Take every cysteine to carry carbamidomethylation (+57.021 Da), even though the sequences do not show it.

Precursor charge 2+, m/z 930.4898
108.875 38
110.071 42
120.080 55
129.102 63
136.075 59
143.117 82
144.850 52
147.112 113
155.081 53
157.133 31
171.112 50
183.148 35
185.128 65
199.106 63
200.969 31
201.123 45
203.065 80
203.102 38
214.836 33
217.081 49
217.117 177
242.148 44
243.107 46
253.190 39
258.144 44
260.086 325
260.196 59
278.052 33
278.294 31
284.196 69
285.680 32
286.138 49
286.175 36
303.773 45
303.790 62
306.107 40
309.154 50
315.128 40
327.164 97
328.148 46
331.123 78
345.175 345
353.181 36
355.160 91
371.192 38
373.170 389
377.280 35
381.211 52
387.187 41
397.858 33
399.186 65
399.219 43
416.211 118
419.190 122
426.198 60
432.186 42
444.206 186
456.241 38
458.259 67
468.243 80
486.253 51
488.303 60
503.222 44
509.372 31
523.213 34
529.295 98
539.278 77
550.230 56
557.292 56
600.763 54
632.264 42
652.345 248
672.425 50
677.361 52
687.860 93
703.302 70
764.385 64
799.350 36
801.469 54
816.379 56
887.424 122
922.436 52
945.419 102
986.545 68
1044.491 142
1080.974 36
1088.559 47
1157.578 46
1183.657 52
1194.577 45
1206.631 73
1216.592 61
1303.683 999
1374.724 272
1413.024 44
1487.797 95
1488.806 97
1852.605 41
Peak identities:
  147.112 y1+
  260.196 y2+
  488.303 y4+
  672.425 y6+
  801.469 y7+
  986.545 y9+
  1206.631 y11+
  1303.683 y12+
  652.345 y12++
  1374.724 y13+
  687.860 y13++
  1487.797 y14+
  203.065 b2+
  260.086 b3+
  373.170 b4+
  486.253 b5+
  557.292 b6+
  129.102 y1-H2O+
  355.160 b4-H2O+
  468.243 b5-H2O+
  539.278 b6-H2O+
  345.175 a4+
  458.259 a5+
  529.295 a6+
  143.117 int GI-CO
  155.081 int PG
  157.133 int IA-CO
  171.112 int GI
  185.128 int IA
  284.196 int GII
  286.138 int DGI
  315.128 int NAE
  399.219 int DGII
  432.186 int PGYN
  503.222 int PGYNA
  632.264 int PGYNAE
  136.075 Y immonium
  1488.806 y14+ M+1
Matches:
* SDGIIAPGYNAEALEVLK (0.99)
Modified residues: none
Theoretical neutral mass: 1858.9676 Da
Precursor mass error: -1.4 ppm
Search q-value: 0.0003
Protein match: Bifunctional purine biosynthesis protein ATIC (LOC116304669, A0A6P8ITK9)
Neutral mass: 1858.965 Da
Termini: one end was not made by the enzyme
Order not fixed by the main ion series: S1-D2, G8-Y9, N10-A11, A13-L14, E15-V16

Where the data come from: Derived from Actinia fragacea. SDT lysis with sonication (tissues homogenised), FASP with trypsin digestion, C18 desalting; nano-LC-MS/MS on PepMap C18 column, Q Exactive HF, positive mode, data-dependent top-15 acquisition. Digestion protease: trypsin. Tandem mass spectra were obtained on Q Exactive HF by means of HCD fragmentation.